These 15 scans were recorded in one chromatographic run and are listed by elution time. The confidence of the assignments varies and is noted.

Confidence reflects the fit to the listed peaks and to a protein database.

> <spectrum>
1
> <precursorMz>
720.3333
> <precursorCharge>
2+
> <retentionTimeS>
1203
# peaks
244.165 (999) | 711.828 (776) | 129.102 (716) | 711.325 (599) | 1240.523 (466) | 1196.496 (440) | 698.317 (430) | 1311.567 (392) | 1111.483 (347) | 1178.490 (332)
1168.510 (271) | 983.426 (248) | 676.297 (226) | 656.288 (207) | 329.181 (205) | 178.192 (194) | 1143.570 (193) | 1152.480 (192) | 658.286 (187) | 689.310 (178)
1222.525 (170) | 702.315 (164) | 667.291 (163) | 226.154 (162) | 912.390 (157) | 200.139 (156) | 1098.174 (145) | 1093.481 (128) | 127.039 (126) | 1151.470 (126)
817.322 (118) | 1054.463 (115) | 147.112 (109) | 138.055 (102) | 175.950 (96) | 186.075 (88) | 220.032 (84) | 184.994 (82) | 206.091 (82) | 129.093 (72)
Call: KAEGAATEEEGTPK plus a sodium ion in place of a proton (+21.982 Da), site not determined - 90%
Peak annotations:
| m/z | ion |
|---|---|
| 244.165 | y2 |
| 711.828 | precursor-H2O^2 13C |
| 129.102 | y1-H2O |
| 711.325 | precursor-H2O^2 |
| 1240.523 | y12 |
| 1196.496 | b12 |
| 1311.567 | y13 |
| 1111.483 | y11 |
| 1178.490 | b12-H2O |
| 1168.510 | a12 |
| 983.426 | y9 |
| 656.288 | y13^2 |
| 329.181 | b3 |
| 1222.525 | y12-H2O |
| 226.154 | y2-H2O |
| 912.390 | y8 |
| 200.139 | b2 |
| 1093.481 | y11-H2O |
| 1054.463 | y10 |
| 147.112 | y1 |

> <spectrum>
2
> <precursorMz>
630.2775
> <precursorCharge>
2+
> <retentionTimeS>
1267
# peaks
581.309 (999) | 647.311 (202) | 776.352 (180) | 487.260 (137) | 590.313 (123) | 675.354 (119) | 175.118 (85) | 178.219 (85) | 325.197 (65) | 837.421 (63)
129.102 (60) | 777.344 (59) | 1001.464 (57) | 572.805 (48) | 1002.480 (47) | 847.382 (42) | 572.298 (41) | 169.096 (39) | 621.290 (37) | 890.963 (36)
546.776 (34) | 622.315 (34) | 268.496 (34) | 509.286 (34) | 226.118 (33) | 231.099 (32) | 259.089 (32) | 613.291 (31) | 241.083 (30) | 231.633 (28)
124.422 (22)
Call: EEGPAEGSGEAAR - 90%
Peak annotations:
| m/z | ion |
|---|---|
| 647.311 | y7 |
| 776.352 | y8 |
| 175.118 | y1 |
| 1001.464 | y11 |
| 847.382 | y9 |
| 226.118 | internal GPA |
| 231.099 | a2 |
| 259.089 | b2 |
| 241.083 | b2-H2O |

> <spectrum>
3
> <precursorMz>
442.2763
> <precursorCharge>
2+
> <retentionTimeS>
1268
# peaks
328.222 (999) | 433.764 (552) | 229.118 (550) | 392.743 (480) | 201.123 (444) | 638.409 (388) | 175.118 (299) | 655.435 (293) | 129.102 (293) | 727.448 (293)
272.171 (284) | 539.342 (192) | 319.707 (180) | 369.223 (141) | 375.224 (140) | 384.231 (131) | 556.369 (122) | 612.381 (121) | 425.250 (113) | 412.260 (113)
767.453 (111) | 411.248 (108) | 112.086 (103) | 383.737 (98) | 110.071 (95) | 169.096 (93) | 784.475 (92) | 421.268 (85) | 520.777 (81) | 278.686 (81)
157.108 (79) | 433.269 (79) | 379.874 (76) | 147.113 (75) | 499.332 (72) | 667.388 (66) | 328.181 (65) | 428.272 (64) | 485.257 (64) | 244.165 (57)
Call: VEVKRPR - 99%
Peak annotations:
| m/z | ion |
|---|---|
| 328.222 | y5^2 |
| 433.764 | precursor-NH3^2 |
| 229.118 | b2 |
| 392.743 | y6^2 |
| 201.123 | a2 |
| 638.409 | y5-NH3 |
| 175.118 | y1 |
| 655.435 | y5 |
| 272.171 | y2 |
| 539.342 | y4-NH3 |
| 319.707 | y5-NH3^2 |
| 384.231 | y6-NH3^2 |
| 556.369 | y4 |
| 612.381 | b5 |
| 767.453 | y6-NH3 |
| 411.248 | y3-NH3 |
| 112.086 | Imm-R-NH3 |
| 383.737 | y6-H2O^2 |
| 784.475 | y6 |
| 278.686 | y4^2 |
| 157.108 | y1-H2O |
| 433.269 | precursor-H2O^2 |
| 428.272 | y3 |

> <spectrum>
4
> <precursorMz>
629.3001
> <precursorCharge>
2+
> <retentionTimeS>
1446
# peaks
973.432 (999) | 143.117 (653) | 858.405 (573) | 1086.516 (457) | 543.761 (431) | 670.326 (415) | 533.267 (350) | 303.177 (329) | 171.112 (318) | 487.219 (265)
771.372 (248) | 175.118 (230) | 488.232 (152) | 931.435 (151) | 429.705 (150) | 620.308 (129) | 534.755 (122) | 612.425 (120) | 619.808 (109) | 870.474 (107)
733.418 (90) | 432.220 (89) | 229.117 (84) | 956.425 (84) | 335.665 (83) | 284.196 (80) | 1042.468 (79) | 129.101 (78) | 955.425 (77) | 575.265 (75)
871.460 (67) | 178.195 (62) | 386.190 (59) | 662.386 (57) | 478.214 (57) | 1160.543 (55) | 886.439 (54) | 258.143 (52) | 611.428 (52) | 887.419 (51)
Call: PTQGADLSPDEK - 85%
Peak annotations:
| m/z | ion |
|---|---|
| 171.112 | a2 |
| 488.232 | y4 |
| 931.435 | y9 |
| 620.308 | precursor-H2O^2 |
| 1042.468 | y10-NH3 |
| 129.101 | y1-H2O |
| 575.265 | y5 |
| 1160.543 | y11 |
| 258.143 | y2-H2O |

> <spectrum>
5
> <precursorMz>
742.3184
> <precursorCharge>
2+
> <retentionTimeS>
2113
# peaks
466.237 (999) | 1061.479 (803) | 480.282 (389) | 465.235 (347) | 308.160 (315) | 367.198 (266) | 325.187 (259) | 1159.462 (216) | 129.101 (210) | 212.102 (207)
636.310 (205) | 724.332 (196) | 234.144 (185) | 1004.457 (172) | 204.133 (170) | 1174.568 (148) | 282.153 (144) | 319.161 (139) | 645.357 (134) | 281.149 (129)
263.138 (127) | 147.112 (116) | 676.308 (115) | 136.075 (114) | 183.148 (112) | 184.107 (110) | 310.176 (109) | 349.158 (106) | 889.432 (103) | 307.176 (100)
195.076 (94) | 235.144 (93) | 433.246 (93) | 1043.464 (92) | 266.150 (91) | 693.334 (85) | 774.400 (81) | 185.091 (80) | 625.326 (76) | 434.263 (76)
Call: NPLGDDEAS[+79.9663]ATVSK - 90%
Peak annotations:
| m/z | ion |
|---|---|
| 1061.479 | y11-H3PO4 |
| 308.160 | b3-NH3 |
| 325.187 | b3 |
| 1159.462 | y11 |
| 129.101 | y1-H2O |
| 212.102 | b2 |
| 636.310 | y13-H3PO4^2 |
| 234.144 | y2 |
| 1004.457 | y10-H3PO4 |
| 1174.568 | y12-H3PO4 |
| 645.357 | y7-H3PO4 |
| 147.112 | y1 |
| 184.107 | a2 |
| 889.432 | y9-H3PO4 |
| 307.176 | b3-H2O |
| 195.076 | b2-NH3 |
| 693.334 | precursor-H3PO4^2 |
| 774.400 | y8-H3PO4 |
| 434.263 | y4 |

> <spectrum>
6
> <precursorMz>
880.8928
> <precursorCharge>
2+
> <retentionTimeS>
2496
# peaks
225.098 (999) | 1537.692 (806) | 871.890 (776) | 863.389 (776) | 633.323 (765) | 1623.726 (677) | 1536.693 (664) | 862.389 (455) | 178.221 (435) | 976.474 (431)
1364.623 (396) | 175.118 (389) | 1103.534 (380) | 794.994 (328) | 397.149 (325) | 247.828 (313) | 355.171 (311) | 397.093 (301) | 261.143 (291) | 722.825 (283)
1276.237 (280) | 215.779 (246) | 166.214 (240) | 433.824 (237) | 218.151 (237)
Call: HSGDNFQLNDSEIER - 99%
Peak annotations:
| m/z | ion |
|---|---|
| 225.098 | b2 |
| 1537.692 | y13 13C |
| 871.890 | precursor-H2O^2 |
| 633.323 | y5 |
| 1623.726 | y14 |
| 1536.693 | y13 |
| 862.389 | y7 |
| 175.118 | y1 |
| 1103.534 | y9 |
| 397.149 | b4 |

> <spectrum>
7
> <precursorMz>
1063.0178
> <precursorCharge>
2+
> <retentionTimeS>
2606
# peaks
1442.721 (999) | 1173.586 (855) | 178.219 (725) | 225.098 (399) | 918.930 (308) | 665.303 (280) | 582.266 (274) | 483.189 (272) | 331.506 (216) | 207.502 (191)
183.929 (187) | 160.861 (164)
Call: SHSGNVTPTAPPYLQESSPR - 90%
Peak annotations:
| m/z | ion |
|---|---|
| 1442.721 | y13 |
| 1173.586 | y10 |
| 225.098 | b2 |
| 918.930 | b18-NH3^2 |
| 665.303 | b7-H2O |
| 582.266 | b6 |
| 483.189 | b5 |

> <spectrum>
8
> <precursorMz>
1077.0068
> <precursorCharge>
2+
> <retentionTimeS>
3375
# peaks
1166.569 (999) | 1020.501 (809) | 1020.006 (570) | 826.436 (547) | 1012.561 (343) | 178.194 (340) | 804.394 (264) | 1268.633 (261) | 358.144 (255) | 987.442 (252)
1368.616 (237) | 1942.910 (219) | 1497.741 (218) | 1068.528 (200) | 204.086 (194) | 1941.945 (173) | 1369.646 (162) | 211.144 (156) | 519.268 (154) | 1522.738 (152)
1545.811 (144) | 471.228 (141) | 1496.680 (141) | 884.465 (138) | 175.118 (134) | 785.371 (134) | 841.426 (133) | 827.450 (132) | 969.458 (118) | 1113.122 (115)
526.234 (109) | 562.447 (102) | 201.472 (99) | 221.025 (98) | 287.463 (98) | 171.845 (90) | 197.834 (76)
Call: IPMESVQSDPQN[+0.9840]GIHC[+57.0215]IAR - 90%
Peak annotations:
| m/z | ion |
|---|---|
| 1166.569 | y10 |
| 826.436 | y7 |
| 358.144 | internal PME |
| 987.442 | b9 |
| 1368.616 | y12 |
| 1942.910 | y17 |
| 211.144 | b2 |
| 519.268 | y4 |
| 471.228 | b4 |
| 1496.680 | y13 |
| 175.118 | y1 |
| 785.371 | b7 |

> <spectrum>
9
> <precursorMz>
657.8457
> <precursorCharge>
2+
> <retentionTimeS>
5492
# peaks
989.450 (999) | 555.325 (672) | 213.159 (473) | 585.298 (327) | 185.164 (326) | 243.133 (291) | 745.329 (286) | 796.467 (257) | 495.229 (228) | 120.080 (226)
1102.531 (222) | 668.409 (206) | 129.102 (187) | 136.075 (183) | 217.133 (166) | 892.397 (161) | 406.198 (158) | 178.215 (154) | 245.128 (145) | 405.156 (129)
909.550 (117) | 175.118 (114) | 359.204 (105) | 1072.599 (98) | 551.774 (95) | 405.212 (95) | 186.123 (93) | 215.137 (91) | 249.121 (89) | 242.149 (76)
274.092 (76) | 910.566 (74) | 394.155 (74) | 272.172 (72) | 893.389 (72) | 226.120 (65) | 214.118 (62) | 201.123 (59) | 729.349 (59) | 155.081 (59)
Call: IVLPFC[+57.0215]PESPR - 99%
Peak annotations:
| m/z | ion |
|---|---|
| 989.450 | y8 |
| 213.159 | b2 |
| 585.298 | y5 |
| 185.164 | a2 |
| 745.329 | y6 |
| 495.229 | y8^2 |
| 120.080 | Imm-F |
| 1102.531 | y9 |
| 217.133 | internal PF-CO |
| 892.397 | y7 |
| 245.128 | internal PF |
| 405.156 | internal PFC[+57.0215] |
| 175.118 | y1 |
| 359.204 | y3 |
| 551.774 | y9^2 |
| 272.172 | y2 |

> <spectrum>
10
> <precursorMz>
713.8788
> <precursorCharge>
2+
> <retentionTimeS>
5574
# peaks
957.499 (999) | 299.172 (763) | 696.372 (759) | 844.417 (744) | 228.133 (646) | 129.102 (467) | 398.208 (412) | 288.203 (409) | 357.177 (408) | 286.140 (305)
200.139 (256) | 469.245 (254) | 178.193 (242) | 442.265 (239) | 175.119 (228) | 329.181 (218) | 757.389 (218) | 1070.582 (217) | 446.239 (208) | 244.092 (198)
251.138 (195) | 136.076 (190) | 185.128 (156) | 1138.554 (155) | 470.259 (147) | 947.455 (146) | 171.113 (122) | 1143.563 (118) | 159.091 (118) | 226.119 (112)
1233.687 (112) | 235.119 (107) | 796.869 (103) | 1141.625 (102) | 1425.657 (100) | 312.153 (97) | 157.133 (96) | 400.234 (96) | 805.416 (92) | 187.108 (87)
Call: LGDAILSVN[-17.0265]GTDLR - 70%
Peak annotations:
| m/z | ion |
|---|---|
| 957.499 | y9 |
| 844.417 | y8 |
| 288.203 | y2 |
| 357.177 | b4 |
| 286.140 | b3 |
| 442.265 | a5 |
| 175.119 | y1 |
| 329.181 | a4 |
| 757.389 | y7 |
| 1070.582 | y10 |
| 244.092 | internal GDA |
| 470.259 | b5 |
| 171.113 | b2 |
| 1141.625 | y11 |

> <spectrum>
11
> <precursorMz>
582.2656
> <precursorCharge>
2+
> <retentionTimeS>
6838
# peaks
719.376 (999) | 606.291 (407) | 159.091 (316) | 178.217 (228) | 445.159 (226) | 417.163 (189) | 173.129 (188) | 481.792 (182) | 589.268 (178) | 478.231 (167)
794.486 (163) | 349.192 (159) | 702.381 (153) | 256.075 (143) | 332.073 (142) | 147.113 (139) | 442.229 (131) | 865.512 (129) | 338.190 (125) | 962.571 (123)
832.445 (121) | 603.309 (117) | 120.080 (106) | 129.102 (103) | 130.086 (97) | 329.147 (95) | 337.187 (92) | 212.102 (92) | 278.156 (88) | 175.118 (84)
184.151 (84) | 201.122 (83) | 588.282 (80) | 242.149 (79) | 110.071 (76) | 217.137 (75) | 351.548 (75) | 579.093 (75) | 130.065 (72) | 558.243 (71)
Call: C[+39.9949]GMILQEAMK - 70%
Peak annotations:
| m/z | ion |
|---|---|
| 719.376 | y6 |
| 606.291 | y5 |
| 445.159 | b4 |
| 417.163 | a4 |
| 589.268 | y5-NH3 |
| 478.231 | y4 |
| 349.192 | y3 |
| 332.073 | b3 |
| 147.113 | y1 |
| 442.229 | internal LQEA |
| 129.102 | y1-H2O |
| 130.086 | y1-NH3 |
| 329.147 | internal QEA |
| 278.156 | y2 |
| 588.282 | y5-H2O |
| 242.149 | internal LQ |
| 558.243 | b5 |

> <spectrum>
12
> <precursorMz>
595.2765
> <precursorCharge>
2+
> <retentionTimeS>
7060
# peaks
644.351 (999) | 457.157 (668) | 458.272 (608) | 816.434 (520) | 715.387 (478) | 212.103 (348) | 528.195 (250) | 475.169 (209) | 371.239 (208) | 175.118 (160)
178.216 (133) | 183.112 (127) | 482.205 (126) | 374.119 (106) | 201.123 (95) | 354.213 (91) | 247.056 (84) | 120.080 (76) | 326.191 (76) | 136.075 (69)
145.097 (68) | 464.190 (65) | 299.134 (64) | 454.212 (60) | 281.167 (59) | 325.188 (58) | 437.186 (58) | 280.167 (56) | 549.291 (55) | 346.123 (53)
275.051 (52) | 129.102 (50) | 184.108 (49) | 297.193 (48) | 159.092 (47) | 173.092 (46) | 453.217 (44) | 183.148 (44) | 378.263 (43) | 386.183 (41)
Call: C[+39.9949]MVTAWSPVR - 75%
Peak annotations:
| m/z | ion |
|---|---|
| 644.351 | y5 |
| 457.157 | b4-H2O |
| 458.272 | y4 |
| 816.434 | y7 |
| 715.387 | y6 |
| 528.195 | b5-H2O |
| 475.169 | b4 |
| 371.239 | y3 |
| 175.118 | y1 |
| 183.112 | internal VT-H2O |
| 374.119 | b3 |
| 201.123 | internal VT |
| 354.213 | y3-NH3 |
| 247.056 | a2 |
| 145.097 | internal TA-CO |
| 346.123 | a3 |
| 275.051 | b2 |
| 159.092 | Imm-W |
| 173.092 | internal TA |

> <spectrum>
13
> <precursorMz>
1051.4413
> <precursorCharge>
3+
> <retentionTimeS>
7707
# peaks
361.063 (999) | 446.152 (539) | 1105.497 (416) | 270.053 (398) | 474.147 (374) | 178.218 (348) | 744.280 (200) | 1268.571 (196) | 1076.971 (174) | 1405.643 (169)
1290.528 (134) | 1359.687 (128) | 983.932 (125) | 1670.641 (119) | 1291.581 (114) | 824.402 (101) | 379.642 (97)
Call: C[+39.9949]C[+57.0215]GLVNGAADWGNNFQHYPELC[+57.0215]AC[+57.0215]LDK - 40%
Peak annotations:
| m/z | ion |
|---|---|
| 361.063 | b3 |
| 446.152 | a4 |
| 1105.497 | y9 |
| 474.147 | b4 |
| 744.280 | b7 |
| 1268.571 | y10 |

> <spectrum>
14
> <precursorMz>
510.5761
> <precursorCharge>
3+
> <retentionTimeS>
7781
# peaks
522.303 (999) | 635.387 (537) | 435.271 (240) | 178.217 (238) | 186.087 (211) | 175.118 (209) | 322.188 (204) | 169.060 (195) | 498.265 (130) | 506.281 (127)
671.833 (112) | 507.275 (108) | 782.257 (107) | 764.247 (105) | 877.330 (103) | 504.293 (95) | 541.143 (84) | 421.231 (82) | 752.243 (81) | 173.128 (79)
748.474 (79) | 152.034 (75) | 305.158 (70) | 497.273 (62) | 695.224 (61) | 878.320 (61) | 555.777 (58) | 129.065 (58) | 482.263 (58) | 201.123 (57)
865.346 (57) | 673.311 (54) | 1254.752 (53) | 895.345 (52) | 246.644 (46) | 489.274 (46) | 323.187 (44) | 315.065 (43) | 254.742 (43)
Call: GQSEDPGSLLSLFR, carrying an aluminium ion in place of three protons (+23.958 Da) at an undetermined site - 90%
Peak annotations:
| m/z | ion |
|---|---|
| 522.303 | y4 |
| 635.387 | y5 |
| 435.271 | y3 |
| 186.087 | b2 |
| 175.118 | y1 |
| 322.188 | y2 |
| 169.060 | b2-NH3 |
| 782.257 | b8 |
| 764.247 | b8-H2O |
| 877.330 | b9-H2O |
| 504.293 | y4-H2O |
| 541.143 | b5 |
| 173.128 | internal SL-CO |
| 748.474 | y6 |
| 305.158 | y2-NH3 |
| 695.224 | b7 |
| 878.320 | b9-NH3 |
| 201.123 | internal SL |
| 895.345 | b9 |

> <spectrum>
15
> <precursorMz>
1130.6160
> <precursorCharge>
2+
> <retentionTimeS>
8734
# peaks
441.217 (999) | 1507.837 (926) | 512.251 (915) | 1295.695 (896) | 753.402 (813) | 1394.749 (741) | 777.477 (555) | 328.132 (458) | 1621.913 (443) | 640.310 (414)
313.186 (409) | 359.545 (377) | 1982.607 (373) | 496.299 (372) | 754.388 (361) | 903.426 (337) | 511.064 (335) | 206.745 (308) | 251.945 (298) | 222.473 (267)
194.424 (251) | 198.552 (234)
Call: C[+39.9949]IALAQLLVEQNFPAIAIHR - 40%
Peak annotations:
| m/z | ion |
|---|---|
| 441.217 | b4 |
| 1507.837 | y13 |
| 512.251 | b5 |
| 1295.695 | y11 |
| 753.402 | b7 |
| 1394.749 | y12 |
| 777.477 | y7 |
| 328.132 | b3 |
| 640.310 | b6 |
| 313.186 | internal LAQ |
| 496.299 | y4 |

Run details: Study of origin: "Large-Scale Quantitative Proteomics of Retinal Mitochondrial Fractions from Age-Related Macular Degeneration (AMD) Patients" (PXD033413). Sample species: Homo sapiens. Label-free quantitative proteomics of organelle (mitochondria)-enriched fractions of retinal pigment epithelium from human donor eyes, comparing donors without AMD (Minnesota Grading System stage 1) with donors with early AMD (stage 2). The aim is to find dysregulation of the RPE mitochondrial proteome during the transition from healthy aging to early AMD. Experimental condition: material: retinal pigment epithelium, organelle-enriched fraction; clinical group: no AMD (Minnesota Grading System stage 1). enzyme=trypsin. Instrument = Orbitrap Fusion Lumos.